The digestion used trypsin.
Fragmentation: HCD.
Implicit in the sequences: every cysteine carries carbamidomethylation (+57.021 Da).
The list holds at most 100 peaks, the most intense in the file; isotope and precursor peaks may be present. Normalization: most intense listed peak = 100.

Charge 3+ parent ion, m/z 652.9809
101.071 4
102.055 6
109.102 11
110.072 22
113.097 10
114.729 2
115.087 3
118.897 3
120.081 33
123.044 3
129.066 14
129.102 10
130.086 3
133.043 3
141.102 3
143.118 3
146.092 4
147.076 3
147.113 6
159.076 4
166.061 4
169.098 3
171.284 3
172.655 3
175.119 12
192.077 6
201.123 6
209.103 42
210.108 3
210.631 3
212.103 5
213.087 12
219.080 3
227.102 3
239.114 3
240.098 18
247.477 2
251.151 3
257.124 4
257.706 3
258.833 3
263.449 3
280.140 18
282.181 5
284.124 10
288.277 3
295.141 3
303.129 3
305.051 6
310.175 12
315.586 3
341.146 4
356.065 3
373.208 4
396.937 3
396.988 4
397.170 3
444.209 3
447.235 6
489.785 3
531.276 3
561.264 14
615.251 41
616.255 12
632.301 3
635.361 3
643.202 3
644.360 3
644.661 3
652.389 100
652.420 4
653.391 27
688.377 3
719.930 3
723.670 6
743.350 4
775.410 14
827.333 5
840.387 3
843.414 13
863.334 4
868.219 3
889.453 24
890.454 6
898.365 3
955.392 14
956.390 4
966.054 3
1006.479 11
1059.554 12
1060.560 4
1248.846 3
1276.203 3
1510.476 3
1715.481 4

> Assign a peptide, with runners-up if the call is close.
  AHAYGDPN[Deamidated]AGLNSQLHYK - 99%

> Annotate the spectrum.
101.07 -> immonium Q, 110.07 -> immonium H, 129.10 -> y1-H2O, 130.09 -> y1-NH3, 147.08 -> y2-NH3 2+, 147.11 -> y1, 209.10 -> b2, 210.11 -> b2 M+1, 280.14 -> b3, 284.12 -> int PN[Deamidated]A, 310.18 -> y2, 341.15 -> int PN[Deamidated]AG, 447.24 -> y3, 615.25 -> b6, 616.26 -> b6 M+1, 688.38 -> y5, 775.41 -> y6, 827.33 -> b8, 889.45 -> y7, 890.45 -> y7 M+1, 898.37 -> b9, 955.39 -> b10, 956.39 -> b10 M+1, 1059.55 -> y9, 1060.56 -> y9 M+1